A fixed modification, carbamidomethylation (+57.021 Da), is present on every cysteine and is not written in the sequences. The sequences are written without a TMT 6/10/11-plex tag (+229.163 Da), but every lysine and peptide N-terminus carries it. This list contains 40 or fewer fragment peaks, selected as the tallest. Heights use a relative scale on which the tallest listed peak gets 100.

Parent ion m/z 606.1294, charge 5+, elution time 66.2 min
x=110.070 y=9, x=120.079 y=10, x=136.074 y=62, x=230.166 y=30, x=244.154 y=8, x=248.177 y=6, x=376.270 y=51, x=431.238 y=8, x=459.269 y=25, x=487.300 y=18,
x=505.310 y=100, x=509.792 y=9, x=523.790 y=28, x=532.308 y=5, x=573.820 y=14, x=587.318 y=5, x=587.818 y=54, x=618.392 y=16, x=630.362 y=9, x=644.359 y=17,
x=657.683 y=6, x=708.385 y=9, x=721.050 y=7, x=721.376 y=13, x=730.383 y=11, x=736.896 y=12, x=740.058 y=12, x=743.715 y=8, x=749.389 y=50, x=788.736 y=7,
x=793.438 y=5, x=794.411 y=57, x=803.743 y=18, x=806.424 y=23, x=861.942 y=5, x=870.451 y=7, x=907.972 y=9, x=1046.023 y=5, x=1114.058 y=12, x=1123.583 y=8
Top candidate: SNEKEQLQGLNDRFAGYIEK [0.99]
PTMs: only the fixed ones; Explained intensity: 79%; Protein: Neurofilament medium polypeptide (Nefm, P08553); Protein's organism: Mus musculus; Precursor neutral mass: 3025.611 Da
Fragment assignments:
x=110.070 y=9 assignment=?, x=120.079 y=10 assignment=immonium F, x=136.074 y=62 assignment=immonium Y, x=230.166 y=30 assignment=whole tag, x=244.154 y=8 assignment=y2-H2O++, x=248.177 y=6 assignment=?, x=376.270 y=51 assignment=y1+, x=431.238 y=8 assignment=b2+, x=459.269 y=25 assignment=b4++, x=487.300 y=18 assignment=y2-H2O+,
x=505.310 y=100 assignment=y2+, x=509.792 y=9 assignment=?, x=523.790 y=28 assignment=b5++, x=532.308 y=5 assignment=?, x=573.820 y=14 assignment=?, x=587.318 y=5 assignment=?, x=587.818 y=54 assignment=b6++, x=618.392 y=16 assignment=y3+, x=630.362 y=9 assignment=?, x=644.359 y=17 assignment=b7++,
x=657.683 y=6 assignment=b13+++, x=708.385 y=9 assignment=b8++, x=721.050 y=7 assignment=?, x=721.376 y=13 assignment=y10++, x=730.383 y=11 assignment=b15+++, x=736.896 y=12 assignment=b9++, x=740.058 y=12 assignment=?, x=743.715 y=8 assignment=?, x=749.389 y=50 assignment=b16+++, x=788.736 y=7 assignment=?,
x=793.438 y=5 assignment=b10++, x=794.411 y=57 assignment=?, x=803.743 y=18 assignment=b17+++, x=806.424 y=23 assignment=y12++, x=861.942 y=5 assignment=y13-NH3++, x=870.451 y=7 assignment=y13++, x=907.972 y=9 assignment=b12++, x=1046.023 y=5 assignment=?, x=1114.058 y=12 assignment=?, x=1123.583 y=8 assignment=b16++

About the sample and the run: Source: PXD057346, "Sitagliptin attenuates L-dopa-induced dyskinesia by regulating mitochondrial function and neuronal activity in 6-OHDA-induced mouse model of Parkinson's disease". The material is from Mus musculus. Conditions of this sample: run type: fraction series; material: striatum; mixed conditions: vehicle + L-dopa and sitagliptin + L-dopa; fraction: fraction 03. The proteins had been digested by trypsin. Measured on Orbitrap Exploris 240 (HCD).